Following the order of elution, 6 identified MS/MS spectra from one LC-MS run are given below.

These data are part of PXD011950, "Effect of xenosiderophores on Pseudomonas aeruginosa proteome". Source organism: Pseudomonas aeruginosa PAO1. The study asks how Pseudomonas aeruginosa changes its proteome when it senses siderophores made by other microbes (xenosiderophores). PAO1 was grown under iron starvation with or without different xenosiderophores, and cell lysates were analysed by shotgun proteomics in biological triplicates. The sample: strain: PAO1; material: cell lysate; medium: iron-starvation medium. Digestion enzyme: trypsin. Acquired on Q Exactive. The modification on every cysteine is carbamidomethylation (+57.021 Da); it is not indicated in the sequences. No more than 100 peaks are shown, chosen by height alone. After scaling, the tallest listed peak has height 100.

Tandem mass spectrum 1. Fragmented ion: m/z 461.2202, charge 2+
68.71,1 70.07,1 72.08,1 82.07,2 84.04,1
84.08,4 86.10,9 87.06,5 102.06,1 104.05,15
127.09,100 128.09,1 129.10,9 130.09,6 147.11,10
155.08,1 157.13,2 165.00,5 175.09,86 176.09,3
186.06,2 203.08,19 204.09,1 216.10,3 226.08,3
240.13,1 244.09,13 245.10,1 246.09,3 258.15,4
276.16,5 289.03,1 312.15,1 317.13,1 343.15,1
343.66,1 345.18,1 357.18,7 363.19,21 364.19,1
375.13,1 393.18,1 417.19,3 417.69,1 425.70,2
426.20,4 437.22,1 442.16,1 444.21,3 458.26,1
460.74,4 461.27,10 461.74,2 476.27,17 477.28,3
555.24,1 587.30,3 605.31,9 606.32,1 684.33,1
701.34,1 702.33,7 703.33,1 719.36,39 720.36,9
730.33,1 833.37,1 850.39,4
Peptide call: AMNELSEK
Reliability: confident, 99%
Modified residues: none | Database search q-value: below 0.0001
Peak identities: 147.11 [y1 +K] | 276.16 [y2 +E] | 363.19 [y3 +S] | 476.27 [y4 +L] | 605.31 [y5 +E] | 719.36 [y6 +N] | 850.39 [y7 +M] | 425.70 [y7++] | 203.08 [b2 +AM] | 317.13 [b3 +N] | 129.10 [y1-H2O] | 130.09 [y1-NH3] | 258.15 [y2-H2O] | 345.18 [y3-H2O] | 458.26 [y4-H2O] | 587.30 [y5-H2O] | 701.34 [y6-H2O] | 702.33 [y6-NH3] | 833.37 [y7-NH3] | 417.19 [y7-NH3++] | 175.09 [a2] | 216.10 [internal-NE-CO] | 226.08 [internal-NE-H2O] | 244.09 [internal-NE] | 246.09 [internal-MN] | 357.18 [internal-NEL] | 375.13 [internal-MNE] | 444.21 [internal-NELS] | 84.04 [imm. E-H2O] | 84.08 [imm. K-NH3] | 86.10 [imm. L/I] | 87.06 [imm. N] | 102.06 [imm. E] | 104.05 [imm. M] | 176.09 [a2 13C] | 204.09 [b2 13C] | 245.10 [internal-NE 13C] | 364.19 [y3 13C] | 417.69 [y7-NH3++ 13C] | 477.28 [y4 13C] | 606.32 [y5 13C] | 703.33 [y6-NH3 13C] | 720.36 [y6 13C]

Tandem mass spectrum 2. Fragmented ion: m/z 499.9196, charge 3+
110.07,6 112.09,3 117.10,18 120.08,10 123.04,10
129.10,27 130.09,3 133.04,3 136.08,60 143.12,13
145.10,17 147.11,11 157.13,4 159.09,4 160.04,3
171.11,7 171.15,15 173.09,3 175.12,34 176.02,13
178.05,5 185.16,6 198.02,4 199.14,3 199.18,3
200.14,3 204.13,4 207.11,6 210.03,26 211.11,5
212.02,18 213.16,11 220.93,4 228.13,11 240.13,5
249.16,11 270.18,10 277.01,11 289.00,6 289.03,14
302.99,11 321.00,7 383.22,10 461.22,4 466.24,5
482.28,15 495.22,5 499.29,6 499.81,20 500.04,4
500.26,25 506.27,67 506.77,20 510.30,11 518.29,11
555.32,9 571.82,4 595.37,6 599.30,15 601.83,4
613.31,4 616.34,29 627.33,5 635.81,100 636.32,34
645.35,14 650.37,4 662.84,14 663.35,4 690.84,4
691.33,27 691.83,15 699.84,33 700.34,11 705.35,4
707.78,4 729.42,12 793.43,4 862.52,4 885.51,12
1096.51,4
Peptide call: VQGSDLREFGYAR
Reliability: confident, 99%
Modified residues: none | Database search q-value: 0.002
Peak identities: 175.12 [y1 +R] | 466.24 [y4 +GYA] | 613.31 [y5 +F] | 506.27 [y8++ +LRE] | 635.81 [y11++ +GSD] | 699.84 [y12++ +Q] | 228.13 [b2 +VQ] | 690.84 [y12-H2O++] | 691.33 [y12-NH3++] | 211.11 [b2-NH3] | 200.14 [a2] | 112.09 [imm. R-NH3] | 120.08 [imm. F] | 136.08 [imm. Y] | 506.77 [y8++ 13C] | 636.32 [y11++ 13C] | 691.83 [y12-NH3++ 13C] | 700.34 [y12++ 13C]
Another precursor seems to contribute: IGVLGLNGAGK (2+), giving 147.11 [y1] | 171.11 [b2] | 204.13 [y2] | 270.18 [b3] | 616.34 [y7] | 729.42 [y8] | 885.51 [y10]

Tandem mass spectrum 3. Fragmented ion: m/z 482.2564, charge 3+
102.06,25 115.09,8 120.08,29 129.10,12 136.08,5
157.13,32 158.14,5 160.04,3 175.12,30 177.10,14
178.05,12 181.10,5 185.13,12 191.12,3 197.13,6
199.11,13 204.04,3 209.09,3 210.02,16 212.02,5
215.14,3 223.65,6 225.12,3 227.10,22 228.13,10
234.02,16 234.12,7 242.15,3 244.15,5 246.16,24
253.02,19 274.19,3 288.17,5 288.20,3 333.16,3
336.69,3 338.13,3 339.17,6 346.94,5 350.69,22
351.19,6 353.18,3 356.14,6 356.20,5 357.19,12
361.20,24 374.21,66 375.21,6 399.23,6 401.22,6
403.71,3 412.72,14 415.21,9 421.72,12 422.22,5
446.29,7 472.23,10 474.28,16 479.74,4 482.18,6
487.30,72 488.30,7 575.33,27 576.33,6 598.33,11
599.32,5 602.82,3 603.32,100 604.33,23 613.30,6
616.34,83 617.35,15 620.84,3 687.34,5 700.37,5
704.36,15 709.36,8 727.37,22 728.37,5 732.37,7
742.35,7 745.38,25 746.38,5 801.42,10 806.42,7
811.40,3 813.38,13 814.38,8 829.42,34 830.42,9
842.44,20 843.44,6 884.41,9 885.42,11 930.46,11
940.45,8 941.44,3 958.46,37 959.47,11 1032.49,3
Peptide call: GFRIEPEEIQAR
Reliability: confident, 99%
Modified residues: none | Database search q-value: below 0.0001
Peak identities: 175.12 [y1 +R] | 246.16 [y2 +A] | 374.21 [y3 +Q] | 487.30 [y4 +I] | 244.15 [y4++] | 616.34 [y5 +E] | 745.38 [y6 +E] | 842.44 [y7 +P] | 421.72 [y7++] | 620.84 [y10++ +RIE] | 361.20 [b3 +GFR] | 474.28 [b4 +I] | 603.32 [b5 +E] | 700.37 [b6 +P] | 350.69 [b6++] | 829.42 [b7 +E] | 415.21 [b7++] | 958.46 [b8 +E] | 479.74 [b8++] | 356.20 [y3-H2O] | 357.19 [y3-NH3] | 598.33 [y5-H2O] | 599.32 [y5-NH3] | 727.37 [y6-H2O] | 412.72 [y7-H2O++] | 811.40 [b7-H2O] | 940.45 [b8-H2O] | 177.10 [a2] | 446.29 [a4] | 575.33 [a5] | 801.42 [a7] | 930.46 [a8] | 199.11 [internal-EP-CO] | 209.09 [internal-EP-H2O] | 227.10 [internal-EP] | 242.15 [internal-IQ] | 338.13 [internal-EPE-H2O] | 356.14 [internal-EPE] | 399.23 [internal-RIE] | 102.06 [imm. E] | 120.08 [imm. F] | 351.19 [b6++ 13C] | 375.21 [y3 13C] | 422.22 [y7++ 13C] | 488.30 [y4 13C] | 576.33 [a5 13C] | 604.33 [b5 13C] | 617.35 [y5 13C] | 728.37 [y6-H2O 13C] | 746.38 [y6 13C] | 830.42 [b7 13C] | 843.44 [y7 13C] | 941.44 [b8-H2O 13C] | 959.47 [b8 13C]

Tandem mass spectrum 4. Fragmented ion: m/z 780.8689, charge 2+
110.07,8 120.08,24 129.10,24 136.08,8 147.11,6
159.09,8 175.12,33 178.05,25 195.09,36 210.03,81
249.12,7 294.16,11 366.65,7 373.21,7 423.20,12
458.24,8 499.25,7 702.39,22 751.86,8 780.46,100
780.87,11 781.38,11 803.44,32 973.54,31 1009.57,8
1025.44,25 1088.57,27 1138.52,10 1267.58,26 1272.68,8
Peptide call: GHVELGAGSWDNYR
Reliability: fairly confident, 90%
Modified residues: none | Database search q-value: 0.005
Peak identities: 175.12 [y1 +R] | 1025.44 [y9] | 1138.52 [y10 +L] | 1267.58 [y11 +E] | 195.09 [b2 +GH] | 294.16 [b3 +V] | 423.20 [b4 +E] | 110.07 [imm. H] | 136.08 [imm. Y] | 159.09 [imm. W]

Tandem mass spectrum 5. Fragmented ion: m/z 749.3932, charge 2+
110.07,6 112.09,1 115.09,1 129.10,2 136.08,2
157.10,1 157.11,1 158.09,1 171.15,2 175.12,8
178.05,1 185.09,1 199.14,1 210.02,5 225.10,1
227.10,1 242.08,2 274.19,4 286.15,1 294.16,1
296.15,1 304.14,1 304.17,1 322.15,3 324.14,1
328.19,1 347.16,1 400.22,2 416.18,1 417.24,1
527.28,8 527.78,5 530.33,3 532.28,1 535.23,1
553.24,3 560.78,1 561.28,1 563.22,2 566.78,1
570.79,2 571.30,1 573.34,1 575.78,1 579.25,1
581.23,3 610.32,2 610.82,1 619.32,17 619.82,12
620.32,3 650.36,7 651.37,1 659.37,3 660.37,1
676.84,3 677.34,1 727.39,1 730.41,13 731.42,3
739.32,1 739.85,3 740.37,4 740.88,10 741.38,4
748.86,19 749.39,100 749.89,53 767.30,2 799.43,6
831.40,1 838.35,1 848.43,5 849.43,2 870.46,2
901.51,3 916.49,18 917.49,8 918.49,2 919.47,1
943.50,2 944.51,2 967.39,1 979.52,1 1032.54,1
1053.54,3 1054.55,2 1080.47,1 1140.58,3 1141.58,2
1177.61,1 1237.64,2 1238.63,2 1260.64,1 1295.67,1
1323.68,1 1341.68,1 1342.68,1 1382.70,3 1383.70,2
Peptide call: RGAYATLDALYGAR
Reliability: fairly confident, 90%
Modified residues: none | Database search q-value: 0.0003
Peak identities: 175.12 [y1 +R] | 650.36 [y6] | 979.52 [y9 +TLD] | 1341.68 [y13] | 848.43 [b8] | 919.47 [b9 +A] | 1032.54 [b10 +L] | 1323.68 [b13 +YGA] | 157.11 [y1-H2O] | 158.09 [y1-NH3] | 286.15 [y3-NH3] | 831.40 [b8-NH3] | 1177.61 [b11-H2O] | 1295.67 [a13] | 740.88 [parent-NH3++] | 749.39 [parent++] | 112.09 [imm. R-NH3] | 136.08 [imm. Y] | 651.37 [y6 13C] | 741.38 [parent-NH3++ 13C] | 749.89 [parent++ 13C] | 849.43 [b8 13C] | 1342.68 [y13 13C]
Another precursor seems to contribute: GSDPSHWAELLER (2+), giving 417.24 [y3] | 530.33 [y4] | 581.23 [b6] | 659.37 [y5] | 730.41 [y6] | 838.35 [b8] | 916.49 [y7] | 967.39 [b9] | 1053.54 [y8] | 1080.47 [b10] | 1140.58 [y9] | 1237.64 [y10]

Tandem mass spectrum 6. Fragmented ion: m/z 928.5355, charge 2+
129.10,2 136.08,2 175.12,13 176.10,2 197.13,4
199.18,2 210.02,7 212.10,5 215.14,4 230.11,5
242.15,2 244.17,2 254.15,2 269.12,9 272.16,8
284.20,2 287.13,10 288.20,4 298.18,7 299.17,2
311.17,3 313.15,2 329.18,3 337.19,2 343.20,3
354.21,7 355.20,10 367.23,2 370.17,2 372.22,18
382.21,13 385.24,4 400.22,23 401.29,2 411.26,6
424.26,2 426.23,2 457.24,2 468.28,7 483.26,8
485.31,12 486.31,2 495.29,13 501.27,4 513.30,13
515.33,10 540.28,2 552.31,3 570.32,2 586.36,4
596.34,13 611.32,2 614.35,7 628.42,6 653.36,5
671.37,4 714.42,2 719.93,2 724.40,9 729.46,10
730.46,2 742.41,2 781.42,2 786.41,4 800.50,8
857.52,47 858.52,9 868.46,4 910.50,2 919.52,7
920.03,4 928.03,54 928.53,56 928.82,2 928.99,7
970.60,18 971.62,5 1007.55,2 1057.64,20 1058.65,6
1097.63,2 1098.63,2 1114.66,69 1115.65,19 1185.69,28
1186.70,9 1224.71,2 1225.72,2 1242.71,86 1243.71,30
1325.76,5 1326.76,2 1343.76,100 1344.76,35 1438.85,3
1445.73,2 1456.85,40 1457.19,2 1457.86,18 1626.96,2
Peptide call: GATGLLTGAGSLGATINLIR
Reliability: confident, 99%
Modified residues: none | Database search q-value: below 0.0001
Peak identities: 175.12 [y1 +R] | 288.20 [y2 +I] | 401.29 [y3 +L] | 515.33 [y4 +N] | 628.42 [y5 +I] | 729.46 [y6 +T] | 800.50 [y7 +A] | 857.52 [y8 +G] | 970.60 [y9 +L] | 1057.64 [y10 +S] | 1114.66 [y11 +G] | 1185.69 [y12 +A] | 1242.71 [y13 +G] | 1343.76 [y14 +T] | 1456.85 [y15 +L] | 1626.96 [y17 +GL] | 230.11 [b3 +GAT] | 287.13 [b4 +G] | 400.22 [b5 +L] | 513.30 [b6 +L] | 614.35 [b7 +T] | 671.37 [b8 +G] | 742.41 [b9 +A] | 1097.63 [y11-NH3] | 1224.71 [y13-H2O] | 1325.76 [y14-H2O] | 719.93 [y15-H2O++] | 212.10 [b3-H2O] | 269.12 [b4-H2O] | 382.21 [b5-H2O] | 495.29 [b6-H2O] | 596.34 [b7-H2O] | 653.36 [b8-H2O] | 724.40 [b9-H2O] | 781.42 [b10-H2O] | 868.46 [b11-H2O] | 372.22 [a5] | 485.31 [a6] | 586.36 [a7] | 928.53 [parent++] | 197.13 [internal-LT-H2O] | 215.14 [internal-LT] | 242.15 [internal-LGA] | 254.15 [internal-TGL-H2O] | 272.16 [internal-TGL] | 284.20 [internal-GLL] | 311.17 [internal-TIN-H2O] | 329.18 [internal-TIN] | 343.20 [internal-ATGL] | 385.24 [internal-TGLL] | 730.46 [y6 13C] | 858.52 [y8 13C] | 1058.65 [y10 13C] | 1098.63 [y11-NH3 13C] | 1115.65 [y11 13C] | 1186.70 [y12 13C] | 1225.72 [y13-H2O 13C] | 1243.71 [y13 13C] | 1326.76 [y14-H2O 13C] | 1344.76 [y14 13C] | 1457.86 [y15 13C]